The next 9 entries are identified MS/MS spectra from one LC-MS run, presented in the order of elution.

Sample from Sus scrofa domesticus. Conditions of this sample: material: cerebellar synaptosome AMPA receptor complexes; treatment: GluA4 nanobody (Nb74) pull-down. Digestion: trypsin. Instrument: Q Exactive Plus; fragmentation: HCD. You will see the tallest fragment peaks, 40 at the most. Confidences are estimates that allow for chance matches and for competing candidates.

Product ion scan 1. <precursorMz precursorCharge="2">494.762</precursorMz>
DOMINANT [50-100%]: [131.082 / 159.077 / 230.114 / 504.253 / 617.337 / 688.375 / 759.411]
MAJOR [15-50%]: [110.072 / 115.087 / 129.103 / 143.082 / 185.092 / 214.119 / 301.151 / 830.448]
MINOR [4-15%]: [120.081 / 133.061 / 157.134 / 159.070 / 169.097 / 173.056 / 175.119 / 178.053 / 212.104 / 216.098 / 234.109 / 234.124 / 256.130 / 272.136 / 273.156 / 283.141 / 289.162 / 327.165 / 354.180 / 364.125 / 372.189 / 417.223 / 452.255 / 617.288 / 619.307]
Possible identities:
  SAAAALSQNR: confident
Modified residues: none
Bonds covered: 8 of 9
Observed mass: 987.509 Da
Fragment assignments: 115.09 = internal AA-CO; 131.08 = a2; 143.08 = internal AA; 159.08 = b2; 175.12 = y1; 212.10 = b3-H2O; 214.12 = internal AAA; 216.10 = internal SQ; 230.11 = b3; 272.14 = y2-NH3; 273.16 = a4; 283.14 = b4-H2O; 289.16 = y2; 301.15 = b4; 354.18 = b5-H2O; 372.19 = b5; 417.22 = y3; 504.25 = y4; 617.34 = y5; 688.38 = y6; 759.41 = y7; 830.45 = y8

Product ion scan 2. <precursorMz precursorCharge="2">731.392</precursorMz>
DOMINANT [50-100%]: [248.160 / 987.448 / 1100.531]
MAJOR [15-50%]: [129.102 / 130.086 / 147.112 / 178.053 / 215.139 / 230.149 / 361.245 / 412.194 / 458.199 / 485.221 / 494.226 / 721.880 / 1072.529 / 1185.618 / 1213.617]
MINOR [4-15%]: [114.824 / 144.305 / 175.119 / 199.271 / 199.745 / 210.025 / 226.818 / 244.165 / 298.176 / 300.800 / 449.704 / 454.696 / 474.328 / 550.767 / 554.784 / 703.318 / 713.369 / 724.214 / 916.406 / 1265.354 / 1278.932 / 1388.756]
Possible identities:
  GERDTQTQAILTK isolated at M+1: confident
Modified residues: none
Bonds covered: 6 of 12
Observed mass: 1460.769 Da (M+1 peak)
Fragment assignments: 129.10 = y1-H2O; 130.09 = y1-NH3; 147.11 = y1; 215.14 = internal LT; 230.15 = y2-H2O; 248.16 = y2; 361.25 = y3; 449.70 = b8-H2O²⁺; 458.20 = b4; 474.33 = y4; 485.22 = b9-H2O²⁺; 494.23 = b9²⁺; 550.77 = b10²⁺; 721.88 = precursor-H2O²⁺; 916.41 = b8; 987.45 = b9; 1072.53 = a10; 1100.53 = b10; 1185.62 = a11; 1213.62 = b11

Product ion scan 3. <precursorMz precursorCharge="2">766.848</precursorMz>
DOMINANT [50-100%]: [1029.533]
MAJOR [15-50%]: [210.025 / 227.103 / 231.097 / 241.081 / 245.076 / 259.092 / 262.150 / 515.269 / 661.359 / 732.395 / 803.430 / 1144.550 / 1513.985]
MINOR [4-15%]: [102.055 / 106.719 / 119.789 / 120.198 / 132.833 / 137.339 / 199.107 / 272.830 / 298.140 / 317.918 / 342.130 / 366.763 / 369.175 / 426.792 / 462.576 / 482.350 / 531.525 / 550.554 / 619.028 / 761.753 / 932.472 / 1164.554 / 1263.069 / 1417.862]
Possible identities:
  EEEDPEAANATISR isolated at M+1: confident
Modified residues: none
Bonds covered: 8 of 13
Observed mass: 1531.681 Da (M+1 peak)
Fragment assignments: 102.06 = a1; 199.11 = internal PE-CO; 227.10 = internal PE; 231.10 = a2; 241.08 = b2-H2O; 245.08 = internal ED; 259.09 = b2; 262.15 = y2; 298.14 = internal PEA; 342.13 = internal EDP; 369.18 = internal PEAA; 515.27 = y10²⁺; 661.36 = y6; 732.40 = y7; 803.43 = y8; 932.47 = y9; 1029.53 = y10; 1144.55 = y11

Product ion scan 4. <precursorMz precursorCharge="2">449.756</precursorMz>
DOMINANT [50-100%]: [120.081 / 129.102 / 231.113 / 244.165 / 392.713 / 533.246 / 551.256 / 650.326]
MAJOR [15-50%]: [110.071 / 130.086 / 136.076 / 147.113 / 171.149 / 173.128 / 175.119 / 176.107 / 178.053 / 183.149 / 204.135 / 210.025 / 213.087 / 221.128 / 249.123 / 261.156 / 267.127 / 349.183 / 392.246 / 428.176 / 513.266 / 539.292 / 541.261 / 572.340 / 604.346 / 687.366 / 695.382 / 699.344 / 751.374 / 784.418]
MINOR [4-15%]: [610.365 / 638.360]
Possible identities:
  LPDSQIPK isolated at M+1: confident
Modified residues: none
Bonds covered: 6 of 7
Observed mass: 897.497 Da (M+1 peak)
Fragment assignments: 129.10 = y1-H2O; 130.09 = y1-NH3; 147.11 = y1; 183.15 = a2; 244.17 = y2; 392.71 = y7²⁺; 428.18 = internal PDSQ; 513.27 = a5; 541.26 = b5; 572.34 = y5; 687.37 = y6; 784.42 = y7

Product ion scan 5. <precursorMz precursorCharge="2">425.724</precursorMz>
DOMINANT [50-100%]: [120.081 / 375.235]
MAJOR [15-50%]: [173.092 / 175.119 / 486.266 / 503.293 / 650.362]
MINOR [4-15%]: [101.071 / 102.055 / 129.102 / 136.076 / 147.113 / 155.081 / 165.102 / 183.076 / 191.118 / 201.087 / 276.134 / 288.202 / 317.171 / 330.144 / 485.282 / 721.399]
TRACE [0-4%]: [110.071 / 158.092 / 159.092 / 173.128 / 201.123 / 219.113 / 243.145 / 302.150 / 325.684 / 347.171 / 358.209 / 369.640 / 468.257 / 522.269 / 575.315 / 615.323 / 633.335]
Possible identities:
  EAFQSLR: confident
Modified residues: none
Bonds covered: 6 of 6
Observed mass: 849.433 Da
Fragment assignments: 101.07 = imm Q; 102.06 = a1; 120.08 = imm F; 158.09 = y1-NH3; 173.09 = a2; 173.13 = internal SL-CO; 175.12 = y1; 183.08 = b2-H2O; 191.12 = internal AF-CO; 201.09 = b2; 201.12 = internal SL; 219.11 = internal AF; 243.15 = y4-H2O²⁺; 276.13 = internal FQ; 288.20 = y2; 317.17 = y5-NH3²⁺; 325.68 = y5²⁺; 330.14 = b3-H2O; 347.17 = internal AFQ; 358.21 = y3-NH3; 375.24 = y3; 485.28 = y4-H2O; 486.27 = y4-NH3; 503.29 = y4; 633.34 = y5-NH3; 650.36 = y5; 721.40 = y6

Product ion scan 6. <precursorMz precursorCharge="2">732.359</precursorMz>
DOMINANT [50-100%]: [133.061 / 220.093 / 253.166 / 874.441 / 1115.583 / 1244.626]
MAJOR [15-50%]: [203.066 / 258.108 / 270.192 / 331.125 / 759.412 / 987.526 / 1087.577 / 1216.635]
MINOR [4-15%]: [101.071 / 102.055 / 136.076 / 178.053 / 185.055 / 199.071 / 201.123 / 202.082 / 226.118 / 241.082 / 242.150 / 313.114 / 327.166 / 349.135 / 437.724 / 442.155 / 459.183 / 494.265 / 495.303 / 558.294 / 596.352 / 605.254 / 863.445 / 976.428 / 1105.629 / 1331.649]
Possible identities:
  LRPQTYDLQESN: confident
Modified residues: none
Bonds covered: 9 of 11
Observed mass: 1462.703 Da
Fragment assignments: 101.07 = imm Q; 102.06 = imm E; 133.06 = y1; 136.08 = imm Y; 202.08 = y2-H2O; 203.07 = y2-NH3; 220.09 = y2; 226.12 = internal PQ; 242.15 = internal LQ; 253.17 = b2-NH3; 258.11 = internal QE; 270.19 = b2; 327.17 = internal PQT; 331.13 = y3-H2O; 349.14 = y3; 437.72 = b7²⁺; 459.18 = y4-H2O; 494.27 = b8²⁺; 495.30 = b4; 558.29 = b9²⁺; 596.35 = b5; 605.25 = internal PQTYD; 759.41 = b6; 874.44 = b7; 987.53 = b8; 1115.58 = b9; 1216.64 = a10; 1244.63 = b10; 1331.65 = b11

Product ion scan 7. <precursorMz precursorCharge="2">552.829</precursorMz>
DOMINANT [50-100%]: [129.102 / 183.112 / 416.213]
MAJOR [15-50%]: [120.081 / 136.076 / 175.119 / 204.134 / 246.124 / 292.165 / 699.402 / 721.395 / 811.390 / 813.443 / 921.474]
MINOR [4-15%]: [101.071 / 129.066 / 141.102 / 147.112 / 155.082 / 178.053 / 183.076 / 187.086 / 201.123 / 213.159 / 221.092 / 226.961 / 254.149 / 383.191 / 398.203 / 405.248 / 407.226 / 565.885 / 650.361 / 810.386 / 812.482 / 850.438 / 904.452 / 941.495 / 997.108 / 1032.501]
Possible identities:
  YKIAIVPDGK isolated at M+1: confident
Modified residues: none
Bonds covered: 5 of 9
Observed mass: 1103.643 Da (M+1 peak)
Fragment assignments: 129.10 = y1-H2O; 136.08 = imm Y; 147.11 = y1; 204.13 = y2; 292.17 = b2; 398.20 = y4-H2O; 405.25 = b3; 416.21 = y4; 699.40 = y7; 812.48 = y8

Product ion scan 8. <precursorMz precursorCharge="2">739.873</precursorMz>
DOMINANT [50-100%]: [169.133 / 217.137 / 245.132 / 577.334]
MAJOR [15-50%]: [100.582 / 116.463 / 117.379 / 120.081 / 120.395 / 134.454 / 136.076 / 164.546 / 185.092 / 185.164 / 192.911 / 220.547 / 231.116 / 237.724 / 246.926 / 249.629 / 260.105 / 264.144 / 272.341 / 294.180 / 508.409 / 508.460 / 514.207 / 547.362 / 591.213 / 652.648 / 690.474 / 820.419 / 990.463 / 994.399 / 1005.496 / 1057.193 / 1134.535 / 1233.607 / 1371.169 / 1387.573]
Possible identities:
  IMVENANEPSVFK isolated at M+1: confident
Modified residues: none
Bonds covered: 6 of 12
Observed mass: 1477.731 Da (M+1 peak)
Fragment assignments: 120.08 = imm F; 185.09 = internal PS; 217.14 = a2; 231.12 = internal MV; 245.13 = b2; 294.18 = y2; 577.33 = y5; 820.42 = y7; 1005.50 = y9; 1134.54 = y10; 1233.61 = y11

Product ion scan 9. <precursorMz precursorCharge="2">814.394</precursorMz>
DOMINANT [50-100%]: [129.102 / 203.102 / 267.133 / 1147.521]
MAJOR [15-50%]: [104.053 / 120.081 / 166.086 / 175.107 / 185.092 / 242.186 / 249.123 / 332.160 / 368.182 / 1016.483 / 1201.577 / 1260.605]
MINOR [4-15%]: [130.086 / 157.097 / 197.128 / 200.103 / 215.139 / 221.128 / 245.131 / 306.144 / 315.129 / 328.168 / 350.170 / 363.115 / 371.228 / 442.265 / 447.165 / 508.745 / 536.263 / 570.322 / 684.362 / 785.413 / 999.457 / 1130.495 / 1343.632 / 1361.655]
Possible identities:
  LKEAQNTC[Carbamidomethyl]AMLTTF: confident
Modified residues: carbamidomethylation on C8
Bonds covered: 11 of 13
Observed mass: 1626.773 Da
Fragment assignments: 104.05 = imm M; 120.08 = imm F; 166.09 = y1; 175.11 = internal TT-CO; 185.09 = internal TT-H2O; 197.13 = internal LT-H2O; 200.10 = internal AQ; 203.10 = internal TT; 215.14 = internal LT; 242.19 = b2; 245.13 = internal ML; 249.12 = y2-H2O; 267.13 = y2; 350.17 = y3-H2O; 363.12 = internal C[Carbamidomethyl]AM; 368.18 = y3; 371.23 = b3; 442.27 = b4; 447.17 = internal NTC[Carbamidomethyl]A; 508.75 = b9²⁺; 570.32 = b5; 684.36 = b6; 785.41 = b7; 999.46 = b9-NH3; 1016.48 = b9; 1130.50 = b10-NH3; 1147.52 = b10; 1260.61 = b11; 1343.63 = b12-H2O; 1361.66 = b12